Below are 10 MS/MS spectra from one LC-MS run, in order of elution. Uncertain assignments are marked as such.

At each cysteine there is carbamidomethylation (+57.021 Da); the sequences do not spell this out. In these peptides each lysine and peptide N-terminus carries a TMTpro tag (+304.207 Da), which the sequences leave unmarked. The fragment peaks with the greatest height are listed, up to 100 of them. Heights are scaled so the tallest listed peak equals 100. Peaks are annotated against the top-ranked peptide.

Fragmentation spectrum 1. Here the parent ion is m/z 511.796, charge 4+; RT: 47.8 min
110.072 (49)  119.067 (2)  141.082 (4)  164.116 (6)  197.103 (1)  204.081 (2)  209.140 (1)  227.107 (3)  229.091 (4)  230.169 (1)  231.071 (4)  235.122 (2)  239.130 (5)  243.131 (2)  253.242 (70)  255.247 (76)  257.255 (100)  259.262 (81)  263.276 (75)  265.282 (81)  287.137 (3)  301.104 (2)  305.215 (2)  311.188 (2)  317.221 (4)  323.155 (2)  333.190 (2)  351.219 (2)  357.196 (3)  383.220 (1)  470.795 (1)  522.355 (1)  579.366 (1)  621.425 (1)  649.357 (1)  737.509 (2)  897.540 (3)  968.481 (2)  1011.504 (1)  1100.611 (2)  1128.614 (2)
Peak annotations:
m/z 522.36: y2
m/z 621.43: y3
m/z 737.51: b1
m/z 897.54: b2
m/z 1128.61: b4
m/z 1100.61: a4
m/z 110.07: immonium H
m/z 305.22: tag ion
Putative peptide: KCACASHVAK
Probability: 0.90
Not ruled out: nothing close

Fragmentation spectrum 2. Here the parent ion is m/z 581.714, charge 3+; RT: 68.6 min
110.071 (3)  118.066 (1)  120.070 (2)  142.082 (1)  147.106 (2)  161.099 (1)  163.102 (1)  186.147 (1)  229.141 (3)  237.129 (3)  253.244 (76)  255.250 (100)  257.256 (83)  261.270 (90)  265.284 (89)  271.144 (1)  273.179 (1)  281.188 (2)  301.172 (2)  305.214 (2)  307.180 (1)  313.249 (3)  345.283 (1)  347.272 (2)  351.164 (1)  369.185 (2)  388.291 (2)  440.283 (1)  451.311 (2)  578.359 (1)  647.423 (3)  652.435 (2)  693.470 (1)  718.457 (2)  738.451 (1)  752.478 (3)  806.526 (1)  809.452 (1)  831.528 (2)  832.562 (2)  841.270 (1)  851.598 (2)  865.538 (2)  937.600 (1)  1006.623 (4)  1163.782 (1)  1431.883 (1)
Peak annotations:
m/z 451.31: y1
m/z 1006.62: y7
m/z 851.60: a3
m/z 305.21: tag ion
Putative peptide: KAALTQAK
Probability: 0.90
Not ruled out: nothing close

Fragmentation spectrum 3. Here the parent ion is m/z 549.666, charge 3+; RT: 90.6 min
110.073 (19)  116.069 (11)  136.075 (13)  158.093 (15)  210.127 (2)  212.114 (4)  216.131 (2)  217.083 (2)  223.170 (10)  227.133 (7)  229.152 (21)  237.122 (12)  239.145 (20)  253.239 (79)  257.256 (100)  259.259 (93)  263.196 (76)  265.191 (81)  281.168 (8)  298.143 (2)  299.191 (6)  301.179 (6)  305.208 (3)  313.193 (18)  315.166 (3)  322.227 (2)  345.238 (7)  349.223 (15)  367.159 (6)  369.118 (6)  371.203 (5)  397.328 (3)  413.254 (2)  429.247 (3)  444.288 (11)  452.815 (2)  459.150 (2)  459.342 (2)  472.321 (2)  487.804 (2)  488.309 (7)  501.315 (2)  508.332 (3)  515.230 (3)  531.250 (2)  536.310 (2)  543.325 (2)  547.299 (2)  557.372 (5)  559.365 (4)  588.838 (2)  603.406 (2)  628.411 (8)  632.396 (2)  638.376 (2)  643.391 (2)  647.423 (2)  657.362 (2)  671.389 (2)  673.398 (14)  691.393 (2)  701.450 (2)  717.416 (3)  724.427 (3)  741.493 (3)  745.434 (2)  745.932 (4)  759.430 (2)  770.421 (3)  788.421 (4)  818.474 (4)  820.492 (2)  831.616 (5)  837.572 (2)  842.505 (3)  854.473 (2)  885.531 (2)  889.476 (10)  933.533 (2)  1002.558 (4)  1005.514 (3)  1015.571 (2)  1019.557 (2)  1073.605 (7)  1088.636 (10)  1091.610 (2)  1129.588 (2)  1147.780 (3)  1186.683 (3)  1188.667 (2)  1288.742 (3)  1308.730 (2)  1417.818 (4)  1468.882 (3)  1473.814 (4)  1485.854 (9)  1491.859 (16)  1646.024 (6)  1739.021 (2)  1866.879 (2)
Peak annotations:
m/z 472.32: y4
m/z 559.37: y5
m/z 673.40: y6
m/z 788.42: y7
m/z 889.48: y8
m/z 1002.56: y9
m/z 1073.61: y10
m/z 1186.68: y11
m/z 487.80: b6(2+)
m/z 1088.64: b7
m/z 1288.74: b9
m/z 158.09: y1-17
m/z 770.42: y7-18
m/z 557.37: b2-17
m/z 628.41: b3-17
m/z 741.49: b4-17
m/z 536.31: b7-17(2+)
Putative peptide: RIALTDNSLIAR
Probability: 0.90
Not ruled out: nothing close

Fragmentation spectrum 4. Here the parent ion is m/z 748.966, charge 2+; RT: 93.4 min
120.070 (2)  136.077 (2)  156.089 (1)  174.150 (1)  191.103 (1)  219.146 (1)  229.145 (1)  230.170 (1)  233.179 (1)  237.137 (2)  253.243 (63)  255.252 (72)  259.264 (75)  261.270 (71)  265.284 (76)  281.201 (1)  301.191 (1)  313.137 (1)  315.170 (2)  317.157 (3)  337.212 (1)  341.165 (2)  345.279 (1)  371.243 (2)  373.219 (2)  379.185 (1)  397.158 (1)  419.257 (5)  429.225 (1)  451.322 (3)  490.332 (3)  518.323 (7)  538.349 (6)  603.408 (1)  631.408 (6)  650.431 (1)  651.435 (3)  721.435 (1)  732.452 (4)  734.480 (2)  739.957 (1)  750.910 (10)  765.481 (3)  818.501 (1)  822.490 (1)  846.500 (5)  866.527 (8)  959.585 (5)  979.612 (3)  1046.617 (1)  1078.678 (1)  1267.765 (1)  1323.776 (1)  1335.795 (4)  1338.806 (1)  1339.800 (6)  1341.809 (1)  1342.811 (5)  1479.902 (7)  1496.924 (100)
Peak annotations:
m/z 451.32: y1
m/z 538.35: y2
m/z 651.44: y3
m/z 765.48: y4
m/z 866.53: y5
m/z 979.61: y6
m/z 1078.68: y7
m/z 419.26: b1
m/z 518.32: b2
m/z 631.41: b3
m/z 732.45: b4
m/z 846.50: b5
m/z 959.59: b6
m/z 1046.62: b7
m/z 490.33: a2
m/z 603.41: a3
m/z 818.50: a5
m/z 739.96: parent-18(2+)
m/z 1496.92: parent
Putative peptide: NVITNLSK
Probability: 0.90
Not ruled out: nothing close

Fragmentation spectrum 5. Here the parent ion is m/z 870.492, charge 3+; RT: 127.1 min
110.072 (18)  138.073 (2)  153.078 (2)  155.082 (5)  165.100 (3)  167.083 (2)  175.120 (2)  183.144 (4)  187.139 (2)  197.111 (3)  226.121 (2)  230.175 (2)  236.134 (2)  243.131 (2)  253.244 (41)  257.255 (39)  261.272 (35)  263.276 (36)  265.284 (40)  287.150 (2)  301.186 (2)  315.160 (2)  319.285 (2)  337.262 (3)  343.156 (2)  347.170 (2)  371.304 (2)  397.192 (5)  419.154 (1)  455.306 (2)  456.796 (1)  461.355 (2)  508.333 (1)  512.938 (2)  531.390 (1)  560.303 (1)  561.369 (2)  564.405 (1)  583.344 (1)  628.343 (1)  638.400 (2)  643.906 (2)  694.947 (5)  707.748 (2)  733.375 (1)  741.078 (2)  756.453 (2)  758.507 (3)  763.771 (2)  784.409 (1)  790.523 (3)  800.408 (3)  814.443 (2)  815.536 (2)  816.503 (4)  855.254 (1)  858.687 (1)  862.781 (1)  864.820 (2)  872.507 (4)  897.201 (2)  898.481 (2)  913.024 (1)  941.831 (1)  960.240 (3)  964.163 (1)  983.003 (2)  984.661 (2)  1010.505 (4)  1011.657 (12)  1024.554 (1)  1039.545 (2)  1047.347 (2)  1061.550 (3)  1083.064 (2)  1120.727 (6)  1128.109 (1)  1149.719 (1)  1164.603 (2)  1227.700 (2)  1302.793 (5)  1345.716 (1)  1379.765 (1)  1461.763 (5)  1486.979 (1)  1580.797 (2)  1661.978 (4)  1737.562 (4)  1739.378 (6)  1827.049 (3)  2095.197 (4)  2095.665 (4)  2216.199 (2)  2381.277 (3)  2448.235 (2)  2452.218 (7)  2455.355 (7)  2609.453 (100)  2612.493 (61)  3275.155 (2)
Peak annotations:
m/z 175.12: y1
m/z 784.41: y7
m/z 1010.51: y9
m/z 1461.76: y14
m/z 983.00: y19(2+)
m/z 531.39: b2
m/z 758.51: b4
m/z 815.54: b5
m/z 1011.66: b7
m/z 1302.79: b10
m/z 1580.80: y15-18
m/z 864.82: parent-17(3+)
m/z 2609.45: parent
m/z 110.07: immonium H
Putative peptide: IINLGPVHPGPLSPEPQPMGVR
Probability: 0.90
Not ruled out: nothing close

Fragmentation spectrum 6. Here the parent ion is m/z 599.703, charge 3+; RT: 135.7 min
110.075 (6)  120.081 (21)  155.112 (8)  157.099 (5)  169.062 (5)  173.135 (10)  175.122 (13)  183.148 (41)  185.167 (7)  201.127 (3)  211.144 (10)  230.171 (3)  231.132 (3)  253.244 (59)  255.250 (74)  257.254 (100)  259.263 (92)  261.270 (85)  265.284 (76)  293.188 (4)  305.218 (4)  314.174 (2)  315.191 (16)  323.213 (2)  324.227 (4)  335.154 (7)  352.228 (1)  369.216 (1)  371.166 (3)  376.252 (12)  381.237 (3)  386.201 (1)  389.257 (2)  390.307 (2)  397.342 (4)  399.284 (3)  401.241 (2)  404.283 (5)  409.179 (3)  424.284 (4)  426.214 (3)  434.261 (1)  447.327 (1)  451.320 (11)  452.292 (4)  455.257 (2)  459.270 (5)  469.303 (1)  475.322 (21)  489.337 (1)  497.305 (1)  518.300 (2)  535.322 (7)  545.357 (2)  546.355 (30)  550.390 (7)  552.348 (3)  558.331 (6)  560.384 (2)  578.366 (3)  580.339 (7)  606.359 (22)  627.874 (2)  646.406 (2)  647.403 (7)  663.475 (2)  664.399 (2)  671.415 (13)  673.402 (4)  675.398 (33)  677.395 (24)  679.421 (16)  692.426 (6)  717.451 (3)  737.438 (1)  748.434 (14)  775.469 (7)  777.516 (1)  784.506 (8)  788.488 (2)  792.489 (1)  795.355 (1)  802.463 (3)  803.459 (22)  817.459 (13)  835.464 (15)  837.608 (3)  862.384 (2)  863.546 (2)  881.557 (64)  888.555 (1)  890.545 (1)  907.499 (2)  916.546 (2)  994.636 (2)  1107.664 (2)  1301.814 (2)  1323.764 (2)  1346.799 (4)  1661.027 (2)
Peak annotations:
m/z 175.12: y1
m/z 459.27: y4
m/z 558.33: y5
m/z 671.42: y6
m/z 784.51: y7
m/z 881.56: y8
m/z 994.64: y9
m/z 376.25: b1
m/z 475.32: b2
m/z 546.36: b3
m/z 675.40: b4
m/z 803.46: b5
m/z 916.55: b6
m/z 447.33: a2
m/z 647.40: a4
m/z 775.47: a5
m/z 324.23: internal IPL
Putative peptide: AVAEQIPLLVQGVR
Probability: 0.99
Not ruled out: nothing close

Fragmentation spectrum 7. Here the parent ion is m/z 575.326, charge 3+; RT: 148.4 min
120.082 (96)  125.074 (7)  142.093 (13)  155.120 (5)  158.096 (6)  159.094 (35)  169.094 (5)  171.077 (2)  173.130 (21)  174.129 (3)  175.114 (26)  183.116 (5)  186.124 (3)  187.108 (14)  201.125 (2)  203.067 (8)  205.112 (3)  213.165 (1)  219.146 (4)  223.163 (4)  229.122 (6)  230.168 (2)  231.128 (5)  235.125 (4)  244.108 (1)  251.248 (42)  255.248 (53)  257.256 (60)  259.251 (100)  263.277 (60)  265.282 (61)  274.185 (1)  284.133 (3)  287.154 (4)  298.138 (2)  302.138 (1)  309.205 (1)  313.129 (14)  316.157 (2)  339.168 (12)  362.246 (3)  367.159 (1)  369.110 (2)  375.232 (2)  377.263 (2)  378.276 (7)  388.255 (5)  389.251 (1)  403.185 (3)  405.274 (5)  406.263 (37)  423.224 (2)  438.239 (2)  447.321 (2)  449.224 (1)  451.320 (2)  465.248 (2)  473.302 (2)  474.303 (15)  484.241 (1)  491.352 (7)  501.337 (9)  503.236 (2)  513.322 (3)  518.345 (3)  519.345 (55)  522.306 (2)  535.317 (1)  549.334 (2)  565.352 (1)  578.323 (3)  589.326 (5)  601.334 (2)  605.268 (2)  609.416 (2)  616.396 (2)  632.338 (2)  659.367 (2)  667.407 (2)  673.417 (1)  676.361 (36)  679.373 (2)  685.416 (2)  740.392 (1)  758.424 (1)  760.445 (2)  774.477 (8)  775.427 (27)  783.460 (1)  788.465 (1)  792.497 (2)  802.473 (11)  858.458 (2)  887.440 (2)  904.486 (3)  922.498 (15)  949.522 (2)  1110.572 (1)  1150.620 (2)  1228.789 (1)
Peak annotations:
m/z 274.19: y2
m/z 375.23: y3
m/z 474.30: y4
m/z 589.33: y5
m/z 676.36: y6
m/z 775.43: y7
m/z 922.50: y8
m/z 406.26: b1
m/z 519.35: b2
m/z 616.40: b3
m/z 802.47: b4
m/z 904.49: y8-18
m/z 501.34: b2-18
m/z 491.35: a2
m/z 774.48: a4
m/z 120.08: immonium F
m/z 159.09: immonium W
Putative peptide: TIPWFVSDVTVR
Probability: 0.99
Not ruled out: nothing close

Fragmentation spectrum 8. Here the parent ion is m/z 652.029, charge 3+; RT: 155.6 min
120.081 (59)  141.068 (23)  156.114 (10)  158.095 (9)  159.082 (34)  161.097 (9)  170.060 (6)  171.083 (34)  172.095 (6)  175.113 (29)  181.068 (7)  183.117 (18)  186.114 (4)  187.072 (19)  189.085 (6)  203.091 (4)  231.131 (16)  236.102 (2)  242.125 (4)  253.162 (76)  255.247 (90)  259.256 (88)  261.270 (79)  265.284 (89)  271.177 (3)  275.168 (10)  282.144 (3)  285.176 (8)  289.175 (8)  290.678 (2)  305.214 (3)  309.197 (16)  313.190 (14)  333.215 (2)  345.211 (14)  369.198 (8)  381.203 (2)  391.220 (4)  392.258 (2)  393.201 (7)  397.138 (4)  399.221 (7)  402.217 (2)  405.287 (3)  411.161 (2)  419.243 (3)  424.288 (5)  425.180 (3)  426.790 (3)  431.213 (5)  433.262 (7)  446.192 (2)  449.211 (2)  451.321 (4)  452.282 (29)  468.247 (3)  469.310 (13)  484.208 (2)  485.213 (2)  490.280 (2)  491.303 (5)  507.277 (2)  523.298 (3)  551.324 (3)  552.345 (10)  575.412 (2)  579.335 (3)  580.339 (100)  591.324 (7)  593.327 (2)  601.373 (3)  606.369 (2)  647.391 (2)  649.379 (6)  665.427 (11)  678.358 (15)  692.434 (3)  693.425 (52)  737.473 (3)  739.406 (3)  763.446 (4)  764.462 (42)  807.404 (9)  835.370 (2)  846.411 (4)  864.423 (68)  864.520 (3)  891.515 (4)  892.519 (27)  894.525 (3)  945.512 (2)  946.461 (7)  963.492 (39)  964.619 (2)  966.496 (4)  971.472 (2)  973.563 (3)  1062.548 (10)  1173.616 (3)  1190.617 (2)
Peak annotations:
m/z 419.24: y3
m/z 490.28: y4
m/z 591.32: y5
m/z 678.36: y6
m/z 807.40: y7
m/z 864.42: y8
m/z 963.49: y9
m/z 1190.62: y11
m/z 452.28: b1
m/z 580.34: b2
m/z 693.43: b3
m/z 764.46: b4
m/z 892.52: b5
m/z 271.18: y2-17
m/z 402.22: y3-17
m/z 846.41: y8-18
m/z 946.46: y9-17
m/z 424.29: a1
m/z 552.35: a2
m/z 665.43: a3
m/z 864.52: a5
m/z 120.08: immonium F
m/z 305.21: tag ion
Putative peptide: FQIAQVVGESTAMLR
Probability: 0.99
Not ruled out: nothing close

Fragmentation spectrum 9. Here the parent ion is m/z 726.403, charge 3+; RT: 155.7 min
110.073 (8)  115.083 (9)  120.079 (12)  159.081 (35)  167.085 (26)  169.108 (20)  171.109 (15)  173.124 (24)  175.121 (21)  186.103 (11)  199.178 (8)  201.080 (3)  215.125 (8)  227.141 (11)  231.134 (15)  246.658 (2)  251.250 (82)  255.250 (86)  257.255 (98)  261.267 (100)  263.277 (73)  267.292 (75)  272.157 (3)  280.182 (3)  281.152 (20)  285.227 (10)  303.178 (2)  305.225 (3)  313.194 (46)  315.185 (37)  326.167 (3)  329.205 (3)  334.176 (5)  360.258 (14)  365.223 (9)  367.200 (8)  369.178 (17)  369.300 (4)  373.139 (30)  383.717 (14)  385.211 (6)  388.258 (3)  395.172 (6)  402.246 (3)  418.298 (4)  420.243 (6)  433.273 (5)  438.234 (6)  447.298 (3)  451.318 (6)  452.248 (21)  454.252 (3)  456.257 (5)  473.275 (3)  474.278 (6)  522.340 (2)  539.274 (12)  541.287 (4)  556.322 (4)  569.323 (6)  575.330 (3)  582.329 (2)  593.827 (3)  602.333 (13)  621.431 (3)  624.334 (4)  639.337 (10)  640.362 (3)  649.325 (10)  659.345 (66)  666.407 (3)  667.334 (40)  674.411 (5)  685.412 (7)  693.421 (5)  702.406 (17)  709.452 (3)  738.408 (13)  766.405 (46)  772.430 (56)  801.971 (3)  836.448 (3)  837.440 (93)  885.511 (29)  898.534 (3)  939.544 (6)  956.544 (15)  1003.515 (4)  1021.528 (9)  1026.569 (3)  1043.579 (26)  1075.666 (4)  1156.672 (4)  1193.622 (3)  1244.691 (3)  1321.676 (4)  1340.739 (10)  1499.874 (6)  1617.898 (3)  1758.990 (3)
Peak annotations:
m/z 175.12: y1
m/z 303.18: y3
m/z 402.25: y4
m/z 473.28: y5
m/z 602.33: y6
m/z 659.35: y7
m/z 772.43: y8
m/z 885.51: y9
m/z 956.54: y10
m/z 1043.58: y11
m/z 1156.67: y12
m/z 1340.74: y14
m/z 452.25: b1
m/z 539.27: b2
m/z 667.33: b3
m/z 766.41: b4
m/z 837.44: b5
m/z 1021.53: b7
m/z 456.26: y5-17
m/z 939.54: y10-17
m/z 1026.57: y11-17
m/z 649.33: b3-18
m/z 702.41: b4-64
m/z 1003.52: b7-18
m/z 639.34: a3
m/z 738.41: a4
m/z 272.16: internal LSA
m/z 569.32: internal PSLSAL
Putative peptide: M[+15.9949]SQVAPSLSALIGEAVGAR
Probability: 0.99
Not ruled out: nothing close

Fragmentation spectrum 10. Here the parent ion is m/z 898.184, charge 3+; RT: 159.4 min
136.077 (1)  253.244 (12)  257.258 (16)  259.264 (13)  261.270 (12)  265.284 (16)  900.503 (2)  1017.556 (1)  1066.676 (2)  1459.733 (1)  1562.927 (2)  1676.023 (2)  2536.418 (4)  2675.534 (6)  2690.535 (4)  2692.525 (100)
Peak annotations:
m/z 1066.68: b4
m/z 1562.93: b9
m/z 1676.02: b10
m/z 2692.53: parent
Putative peptide: EKLSPLTANLMNLLAENGR
Probability: 0.60
Not ruled out: nothing close

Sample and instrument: The origin of the sample is Cricetulus griseus. Recorded for this sample: run type: fraction series; strain: CHO-K1 GS; material: cells; extract: tryptic peptides, high pH reversed-phase fraction; fraction: fraction 4. The protease here was trypsin. Spectrometer: timsTOF Pro.